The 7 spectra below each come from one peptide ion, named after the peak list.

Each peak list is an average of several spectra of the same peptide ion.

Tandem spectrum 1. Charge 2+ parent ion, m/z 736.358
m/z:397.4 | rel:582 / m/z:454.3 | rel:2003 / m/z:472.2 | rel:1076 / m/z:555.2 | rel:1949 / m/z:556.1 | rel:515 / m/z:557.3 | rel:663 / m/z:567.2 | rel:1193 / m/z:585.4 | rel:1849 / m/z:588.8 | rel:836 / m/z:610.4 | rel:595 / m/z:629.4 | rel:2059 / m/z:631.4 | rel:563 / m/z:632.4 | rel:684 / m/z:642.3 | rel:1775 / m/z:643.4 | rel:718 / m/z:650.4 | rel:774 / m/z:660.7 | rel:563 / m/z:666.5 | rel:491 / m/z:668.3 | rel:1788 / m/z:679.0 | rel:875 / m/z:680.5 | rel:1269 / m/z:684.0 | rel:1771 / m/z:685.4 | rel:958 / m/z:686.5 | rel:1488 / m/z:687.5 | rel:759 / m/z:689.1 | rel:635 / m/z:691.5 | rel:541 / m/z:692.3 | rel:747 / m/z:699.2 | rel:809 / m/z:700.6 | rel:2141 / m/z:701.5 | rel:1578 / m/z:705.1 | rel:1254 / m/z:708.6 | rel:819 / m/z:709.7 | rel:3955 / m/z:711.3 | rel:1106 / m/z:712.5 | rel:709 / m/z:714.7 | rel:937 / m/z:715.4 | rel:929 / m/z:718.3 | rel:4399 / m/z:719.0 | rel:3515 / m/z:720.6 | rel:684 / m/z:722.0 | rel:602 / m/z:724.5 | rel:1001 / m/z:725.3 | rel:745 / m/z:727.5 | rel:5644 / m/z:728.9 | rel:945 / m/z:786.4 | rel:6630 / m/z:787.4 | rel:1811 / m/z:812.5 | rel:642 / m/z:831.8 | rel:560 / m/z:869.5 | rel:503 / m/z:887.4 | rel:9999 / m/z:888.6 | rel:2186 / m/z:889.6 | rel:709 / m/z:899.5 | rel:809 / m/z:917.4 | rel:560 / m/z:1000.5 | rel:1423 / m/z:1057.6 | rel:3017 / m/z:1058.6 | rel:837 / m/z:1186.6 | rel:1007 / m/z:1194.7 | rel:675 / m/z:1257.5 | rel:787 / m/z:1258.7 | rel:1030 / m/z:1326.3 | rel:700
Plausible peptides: {"ITAEGITGSSTC(cam)FK": "99%"}
Monoisotopic mass: 1470.7024 Da
Peaks accounted for:
- 555.2: y4
- 642.3: y5
- 786.4: y7
- 887.4: y8
- 1000.5: y9
- 1057.6: y10
- 1186.6: y11
- 1257.5: y12
- 629.4: y12²⁺
- 472.2: b5
- 585.4: b6
- 686.5: b7
- 917.4: b10
- 711.3: y6-H2O
- 869.5: y8-H2O
- 668.3: b7-H2O
- 812.5: b9-H2O
- 899.5: b10-H2O
- 557.3: a6
- 715.4: a8
- 454.3: b5-H2O or y3
- 727.5: precursor-H2O²⁺
- 556.1: y4 isotope
- 643.4: y5 isotope
- 687.5: b7 isotope
- 787.4: y7 isotope
- 888.6: y8 isotope
- 1058.6: y10 isotope

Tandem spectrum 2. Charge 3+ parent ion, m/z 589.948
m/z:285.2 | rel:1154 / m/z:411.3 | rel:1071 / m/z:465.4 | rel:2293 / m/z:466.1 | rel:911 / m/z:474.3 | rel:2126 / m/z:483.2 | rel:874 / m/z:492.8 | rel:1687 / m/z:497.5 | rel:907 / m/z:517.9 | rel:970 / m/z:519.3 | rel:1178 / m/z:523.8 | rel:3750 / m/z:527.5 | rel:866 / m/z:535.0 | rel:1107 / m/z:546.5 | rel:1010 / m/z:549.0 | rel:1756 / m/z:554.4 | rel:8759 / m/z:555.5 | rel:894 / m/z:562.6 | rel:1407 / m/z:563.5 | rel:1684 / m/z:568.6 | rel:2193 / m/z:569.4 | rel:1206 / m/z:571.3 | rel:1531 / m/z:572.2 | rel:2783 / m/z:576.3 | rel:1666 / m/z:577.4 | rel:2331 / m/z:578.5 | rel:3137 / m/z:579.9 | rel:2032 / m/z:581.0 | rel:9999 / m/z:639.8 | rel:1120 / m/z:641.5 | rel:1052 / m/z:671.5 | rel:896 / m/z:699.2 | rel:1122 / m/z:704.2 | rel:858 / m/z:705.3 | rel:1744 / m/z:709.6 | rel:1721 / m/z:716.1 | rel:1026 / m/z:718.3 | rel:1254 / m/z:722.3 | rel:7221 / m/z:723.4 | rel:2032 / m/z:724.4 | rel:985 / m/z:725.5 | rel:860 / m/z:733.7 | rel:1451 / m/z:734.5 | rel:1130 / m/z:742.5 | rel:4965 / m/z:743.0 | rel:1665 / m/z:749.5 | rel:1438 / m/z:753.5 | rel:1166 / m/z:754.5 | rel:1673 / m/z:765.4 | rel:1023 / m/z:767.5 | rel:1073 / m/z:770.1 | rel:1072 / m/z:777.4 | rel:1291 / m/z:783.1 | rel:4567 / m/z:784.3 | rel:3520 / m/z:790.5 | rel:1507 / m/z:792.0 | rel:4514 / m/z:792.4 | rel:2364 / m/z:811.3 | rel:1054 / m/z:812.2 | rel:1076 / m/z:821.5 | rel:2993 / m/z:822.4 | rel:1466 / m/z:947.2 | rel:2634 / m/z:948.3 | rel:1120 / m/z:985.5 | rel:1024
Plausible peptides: {"NAVNAGQEYVEQNFGK": "90%"}
Monoisotopic mass: 1766.8224 Da
Peaks accounted for:
- 722.3: y6
- 821.5: y7
- 492.8: y8²⁺
- 742.5: y13²⁺
- 792.0: y14²⁺
- 285.2: b3
- 474.3: b9²⁺
- 523.8: b10²⁺
- 709.6: b13²⁺
- 783.1: b14²⁺
- 811.3: b15²⁺
- 705.3: y6-NH3
- 465.4: y4 or b9-H2O²⁺
- 723.4: y6 isotope
- 822.4: y7 isotope

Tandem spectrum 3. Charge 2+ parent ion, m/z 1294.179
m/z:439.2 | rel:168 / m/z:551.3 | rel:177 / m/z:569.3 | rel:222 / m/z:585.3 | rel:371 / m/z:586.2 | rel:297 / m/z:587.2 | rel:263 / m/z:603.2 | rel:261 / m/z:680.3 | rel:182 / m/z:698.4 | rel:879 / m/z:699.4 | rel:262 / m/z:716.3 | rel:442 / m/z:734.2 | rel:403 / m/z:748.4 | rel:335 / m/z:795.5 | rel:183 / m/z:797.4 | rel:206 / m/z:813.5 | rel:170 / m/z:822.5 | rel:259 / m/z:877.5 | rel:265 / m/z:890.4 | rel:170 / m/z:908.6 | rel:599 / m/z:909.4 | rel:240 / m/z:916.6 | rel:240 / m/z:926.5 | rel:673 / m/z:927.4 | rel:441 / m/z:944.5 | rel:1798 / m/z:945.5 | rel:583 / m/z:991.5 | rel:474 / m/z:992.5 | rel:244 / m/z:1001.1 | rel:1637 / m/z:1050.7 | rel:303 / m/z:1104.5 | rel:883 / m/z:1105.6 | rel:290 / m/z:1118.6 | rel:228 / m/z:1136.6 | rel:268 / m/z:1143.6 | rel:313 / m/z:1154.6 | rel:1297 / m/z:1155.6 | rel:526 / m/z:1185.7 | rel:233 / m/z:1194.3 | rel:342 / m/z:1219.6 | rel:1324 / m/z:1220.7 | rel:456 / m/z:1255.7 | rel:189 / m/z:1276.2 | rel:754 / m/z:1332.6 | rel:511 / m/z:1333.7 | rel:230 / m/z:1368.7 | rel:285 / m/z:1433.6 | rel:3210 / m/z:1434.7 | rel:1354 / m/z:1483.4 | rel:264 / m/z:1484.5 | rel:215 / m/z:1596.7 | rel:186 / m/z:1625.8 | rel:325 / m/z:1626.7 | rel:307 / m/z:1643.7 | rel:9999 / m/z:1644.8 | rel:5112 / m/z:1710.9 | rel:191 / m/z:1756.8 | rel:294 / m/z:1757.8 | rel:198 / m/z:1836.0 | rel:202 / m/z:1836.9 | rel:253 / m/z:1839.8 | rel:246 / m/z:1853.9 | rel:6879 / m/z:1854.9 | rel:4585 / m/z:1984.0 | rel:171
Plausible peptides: {"LSTGEVFPIPITLDLNESQADSLK": "99%"}
Monoisotopic mass: 2586.3429 Da
Peaks accounted for:
- 748.4: y7
- 877.5: y8
- 991.5: y9
- 1104.5: y10
- 1219.6: y11
- 1332.6: y12
- 1433.6: y13
- 1643.7: y15
- 822.5: y15²⁺
- 1756.8: y16
- 1853.9: y17
- 1001.1: y18²⁺
- 1050.7: y19²⁺
- 1143.6: y21²⁺
- 1194.3: y22²⁺
- 734.2: b7
- 944.5: b9
- 1154.6: b11
- 1255.7: b12
- 1368.7: b13
- 1596.7: b15
- 1710.9: b16
- 1839.8: b17
- 1625.8: y15-H2O
- 1836.0: y17-H2O
- 1836.9: y17-NH3
- 1984.0: y18-NH3
- 569.3: b6-H2O
- 716.3: b7-H2O
- 926.5: b9-H2O
- 1136.6: b11-H2O
- 916.6: a9
- 927.4: b9-H2O isotope
- 945.5: b9 isotope
- 992.5: y9 isotope
- 1105.6: y10 isotope
- 1155.6: b11 isotope
- 1220.7: y11 isotope
- 1333.7: y12 isotope
- 1434.7: y13 isotope
- 1644.8: y15 isotope
- 1757.8: y16 isotope
- 1854.9: y17 isotope

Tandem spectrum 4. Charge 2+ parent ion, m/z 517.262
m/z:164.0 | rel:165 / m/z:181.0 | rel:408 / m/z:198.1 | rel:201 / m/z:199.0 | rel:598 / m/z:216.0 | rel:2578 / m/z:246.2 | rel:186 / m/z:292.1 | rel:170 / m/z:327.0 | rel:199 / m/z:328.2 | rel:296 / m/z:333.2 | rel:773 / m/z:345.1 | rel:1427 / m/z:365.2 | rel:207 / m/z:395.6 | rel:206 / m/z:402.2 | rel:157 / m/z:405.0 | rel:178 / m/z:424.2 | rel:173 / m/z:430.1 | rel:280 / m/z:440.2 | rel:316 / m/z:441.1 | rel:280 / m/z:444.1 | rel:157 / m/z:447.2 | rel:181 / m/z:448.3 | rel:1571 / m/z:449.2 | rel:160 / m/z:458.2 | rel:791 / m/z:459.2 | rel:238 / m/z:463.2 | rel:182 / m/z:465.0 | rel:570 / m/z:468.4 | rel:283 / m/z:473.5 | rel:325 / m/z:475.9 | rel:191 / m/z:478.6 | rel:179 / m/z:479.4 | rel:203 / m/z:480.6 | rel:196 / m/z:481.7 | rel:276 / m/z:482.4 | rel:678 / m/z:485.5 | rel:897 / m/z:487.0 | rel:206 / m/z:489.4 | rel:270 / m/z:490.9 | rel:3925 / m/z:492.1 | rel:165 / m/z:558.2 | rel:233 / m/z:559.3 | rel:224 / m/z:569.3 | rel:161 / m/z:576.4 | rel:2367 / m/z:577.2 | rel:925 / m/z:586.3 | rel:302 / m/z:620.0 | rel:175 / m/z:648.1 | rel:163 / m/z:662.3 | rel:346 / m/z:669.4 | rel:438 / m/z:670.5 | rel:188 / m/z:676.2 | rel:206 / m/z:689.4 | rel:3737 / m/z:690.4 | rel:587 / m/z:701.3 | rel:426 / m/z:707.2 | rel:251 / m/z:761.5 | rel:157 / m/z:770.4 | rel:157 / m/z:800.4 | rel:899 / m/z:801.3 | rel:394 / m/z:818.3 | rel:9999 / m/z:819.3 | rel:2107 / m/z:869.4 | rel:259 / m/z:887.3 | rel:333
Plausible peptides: {"SQELQDSVK": "99%"}
Monoisotopic mass: 1032.5088 Da
Peaks accounted for:
- 333.2: y3
- 448.3: y4
- 576.4: y5
- 689.4: y6
- 818.3: y7
- 216.0: b2
- 345.1: b3
- 458.2: b4
- 586.3: b5
- 701.3: b6
- 887.3: b8
- 800.4: y7-H2O
- 198.1: b2-H2O
- 199.0: b2-NH3
- 328.2: b3-NH3
- 440.2: b4-H2O
- 869.4: b8-H2O
- 449.2: y4 isotope
- 459.2: b4 isotope
- 690.4: y6 isotope
- 819.3: y7 isotope

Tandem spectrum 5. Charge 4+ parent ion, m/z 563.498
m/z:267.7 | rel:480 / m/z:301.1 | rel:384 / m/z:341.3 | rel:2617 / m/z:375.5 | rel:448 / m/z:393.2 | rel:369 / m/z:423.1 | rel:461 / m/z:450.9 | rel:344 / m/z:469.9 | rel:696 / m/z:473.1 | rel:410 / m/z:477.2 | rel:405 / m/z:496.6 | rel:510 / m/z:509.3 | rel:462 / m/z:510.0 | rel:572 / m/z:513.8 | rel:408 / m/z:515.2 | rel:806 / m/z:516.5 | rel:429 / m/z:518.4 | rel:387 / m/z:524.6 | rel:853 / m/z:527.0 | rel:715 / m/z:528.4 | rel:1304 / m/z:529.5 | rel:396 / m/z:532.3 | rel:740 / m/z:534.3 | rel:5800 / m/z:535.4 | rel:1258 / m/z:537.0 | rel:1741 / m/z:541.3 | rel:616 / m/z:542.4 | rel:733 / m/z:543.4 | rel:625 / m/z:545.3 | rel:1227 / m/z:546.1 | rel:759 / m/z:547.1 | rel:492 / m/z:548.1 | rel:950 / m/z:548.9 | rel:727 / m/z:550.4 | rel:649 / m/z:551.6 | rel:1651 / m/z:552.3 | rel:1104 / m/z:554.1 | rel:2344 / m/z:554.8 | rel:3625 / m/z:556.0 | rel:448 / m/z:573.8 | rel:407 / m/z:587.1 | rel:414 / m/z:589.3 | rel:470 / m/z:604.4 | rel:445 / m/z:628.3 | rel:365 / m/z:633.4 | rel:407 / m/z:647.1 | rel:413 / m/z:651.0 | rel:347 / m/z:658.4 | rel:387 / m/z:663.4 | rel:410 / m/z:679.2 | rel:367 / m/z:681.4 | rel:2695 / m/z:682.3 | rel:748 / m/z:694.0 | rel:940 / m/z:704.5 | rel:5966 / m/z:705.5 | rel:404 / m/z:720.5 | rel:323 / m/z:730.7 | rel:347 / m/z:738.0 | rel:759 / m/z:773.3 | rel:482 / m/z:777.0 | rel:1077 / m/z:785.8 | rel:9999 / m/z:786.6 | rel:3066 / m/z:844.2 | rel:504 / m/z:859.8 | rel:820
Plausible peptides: {"KSAEELDKEM(ox)DDYFGSNEK": "99%"}
Monoisotopic mass: 2249.9634 Da
Peaks accounted for:
- 477.2: y4
- 534.3: y5
- 681.4: y6
- 341.3: y6²⁺
- 545.3: b5
- 658.4: b6
- 773.3: b7
- 704.5: b12²⁺
- 785.8: b13²⁺
- 524.6: b13³⁺
- 859.8: b14²⁺
- 528.4: b5-NH3
- 777.0: b13-H2O²⁺
- 529.5: b5-NH3 isotope
- 535.4: y5 isotope
- 682.3: y6 isotope

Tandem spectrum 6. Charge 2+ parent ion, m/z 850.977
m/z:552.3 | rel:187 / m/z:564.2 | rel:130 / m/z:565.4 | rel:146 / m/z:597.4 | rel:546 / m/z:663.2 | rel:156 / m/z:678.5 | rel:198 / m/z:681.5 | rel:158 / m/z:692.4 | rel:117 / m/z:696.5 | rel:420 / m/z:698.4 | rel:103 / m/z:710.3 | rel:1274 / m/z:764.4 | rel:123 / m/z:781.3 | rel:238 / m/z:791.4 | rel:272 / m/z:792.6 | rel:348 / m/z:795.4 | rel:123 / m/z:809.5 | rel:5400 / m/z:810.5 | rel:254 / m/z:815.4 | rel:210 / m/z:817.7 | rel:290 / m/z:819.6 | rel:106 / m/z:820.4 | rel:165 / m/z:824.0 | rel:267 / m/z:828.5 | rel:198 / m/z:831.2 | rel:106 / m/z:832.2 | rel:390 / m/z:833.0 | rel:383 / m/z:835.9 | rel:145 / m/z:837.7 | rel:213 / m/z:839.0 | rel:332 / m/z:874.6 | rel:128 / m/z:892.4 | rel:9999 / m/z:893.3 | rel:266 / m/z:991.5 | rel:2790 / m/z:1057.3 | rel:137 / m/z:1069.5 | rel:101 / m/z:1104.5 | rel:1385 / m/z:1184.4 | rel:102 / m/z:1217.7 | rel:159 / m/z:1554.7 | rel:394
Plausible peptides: {"LIEQLLVPYDEQIK": "99%"}
Monoisotopic mass: 1699.9396 Da
Peaks accounted for:
- 795.4: y6
- 892.4: y7
- 991.5: y8
- 1104.5: y9
- 597.4: b5
- 710.3: b6
- 809.5: b7
- 1554.7: b13
- 791.4: b7-H2O
- 792.6: b7-NH3
- 810.5: b7 isotope
- 893.3: y7 isotope

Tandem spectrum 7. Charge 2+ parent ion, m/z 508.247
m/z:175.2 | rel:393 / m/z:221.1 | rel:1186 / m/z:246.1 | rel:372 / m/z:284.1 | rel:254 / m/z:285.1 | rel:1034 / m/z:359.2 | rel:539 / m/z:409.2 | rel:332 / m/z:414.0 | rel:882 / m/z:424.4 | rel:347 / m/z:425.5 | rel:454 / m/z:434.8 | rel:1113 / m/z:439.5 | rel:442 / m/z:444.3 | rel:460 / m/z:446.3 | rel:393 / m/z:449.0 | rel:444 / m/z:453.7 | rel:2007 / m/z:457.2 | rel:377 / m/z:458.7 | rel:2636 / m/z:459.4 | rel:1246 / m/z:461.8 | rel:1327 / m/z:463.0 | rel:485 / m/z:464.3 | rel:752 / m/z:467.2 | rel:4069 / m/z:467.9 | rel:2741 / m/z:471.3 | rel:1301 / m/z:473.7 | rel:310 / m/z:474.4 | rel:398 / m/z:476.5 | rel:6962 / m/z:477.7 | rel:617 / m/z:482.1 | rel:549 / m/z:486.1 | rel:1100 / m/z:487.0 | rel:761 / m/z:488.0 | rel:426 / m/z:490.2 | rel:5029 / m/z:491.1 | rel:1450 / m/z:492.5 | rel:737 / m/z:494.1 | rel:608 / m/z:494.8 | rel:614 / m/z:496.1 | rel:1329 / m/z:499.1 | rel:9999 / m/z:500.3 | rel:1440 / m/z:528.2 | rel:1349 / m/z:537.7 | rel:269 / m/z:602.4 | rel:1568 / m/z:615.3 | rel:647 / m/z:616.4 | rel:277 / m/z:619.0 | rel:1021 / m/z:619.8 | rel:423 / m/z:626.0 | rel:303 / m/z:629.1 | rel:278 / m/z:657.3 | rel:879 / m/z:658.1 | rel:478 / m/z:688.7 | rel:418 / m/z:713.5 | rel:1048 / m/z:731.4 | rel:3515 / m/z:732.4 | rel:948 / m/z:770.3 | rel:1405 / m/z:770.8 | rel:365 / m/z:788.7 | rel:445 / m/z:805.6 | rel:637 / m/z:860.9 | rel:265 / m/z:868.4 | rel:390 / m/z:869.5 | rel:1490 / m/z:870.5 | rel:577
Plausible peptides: {"M(ox)HENELVK": "99%"}
Monoisotopic mass: 1014.4804 Da
Peaks accounted for:
- 246.1: y2
- 359.2: y3
- 602.4: y5
- 731.4: y6
- 868.4: y7
- 434.8: y7²⁺
- 285.1: b2
- 528.2: b4
- 657.3: b5
- 770.3: b6
- 869.5: b7
- 471.3: y4-NH3
- 499.1: precursor-H2O²⁺
- 732.4: y6 isotope
- 870.5: b7 isotope

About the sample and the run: The sample comes from Schizosaccharomyces pombe. The technique used to fragment the peptides was CID. Fragment tolerance: 0.5 m/z.